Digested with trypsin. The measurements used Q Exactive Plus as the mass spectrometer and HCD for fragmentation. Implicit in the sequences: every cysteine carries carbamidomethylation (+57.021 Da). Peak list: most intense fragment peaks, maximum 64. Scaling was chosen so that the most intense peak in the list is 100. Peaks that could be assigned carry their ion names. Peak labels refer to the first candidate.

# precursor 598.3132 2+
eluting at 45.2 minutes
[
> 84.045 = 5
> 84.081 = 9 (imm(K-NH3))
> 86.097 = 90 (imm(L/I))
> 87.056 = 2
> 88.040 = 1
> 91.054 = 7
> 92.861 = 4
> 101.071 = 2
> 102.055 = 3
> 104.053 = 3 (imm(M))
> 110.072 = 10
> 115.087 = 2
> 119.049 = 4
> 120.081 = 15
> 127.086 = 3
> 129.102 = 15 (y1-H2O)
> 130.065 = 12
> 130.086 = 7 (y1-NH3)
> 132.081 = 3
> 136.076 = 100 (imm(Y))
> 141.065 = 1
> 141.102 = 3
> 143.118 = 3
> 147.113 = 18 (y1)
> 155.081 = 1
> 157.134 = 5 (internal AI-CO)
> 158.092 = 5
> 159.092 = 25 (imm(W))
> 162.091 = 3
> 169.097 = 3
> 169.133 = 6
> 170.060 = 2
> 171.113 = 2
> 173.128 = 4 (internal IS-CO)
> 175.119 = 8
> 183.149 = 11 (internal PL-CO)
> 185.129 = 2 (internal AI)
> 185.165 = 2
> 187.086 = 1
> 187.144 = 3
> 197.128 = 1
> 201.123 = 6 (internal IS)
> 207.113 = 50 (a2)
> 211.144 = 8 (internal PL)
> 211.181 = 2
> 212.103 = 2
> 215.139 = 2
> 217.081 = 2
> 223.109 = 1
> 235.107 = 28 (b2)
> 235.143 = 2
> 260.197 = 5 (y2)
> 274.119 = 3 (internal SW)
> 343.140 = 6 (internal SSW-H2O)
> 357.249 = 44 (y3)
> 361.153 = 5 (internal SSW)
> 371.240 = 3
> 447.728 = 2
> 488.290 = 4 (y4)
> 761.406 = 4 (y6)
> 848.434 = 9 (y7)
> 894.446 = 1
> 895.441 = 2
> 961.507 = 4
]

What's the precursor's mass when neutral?
That works out to 1194.612 Da: (m/z − 1.00728) × 2.

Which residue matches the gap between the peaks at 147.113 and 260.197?
They sit 113.084 apart, and that matches leucine or isoleucine (L/I) (residue mass 113.084).

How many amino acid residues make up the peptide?
It has 10 residues.

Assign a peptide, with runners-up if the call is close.
YAISSWMPLK (confidence 0.99)

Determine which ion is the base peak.
m/z 136.076 is due to imm(Y), that is, the immonium ion of tyrosine.

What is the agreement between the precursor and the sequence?
The calculated m/z comes out at 598.3126, for an error of +0.9 ppm.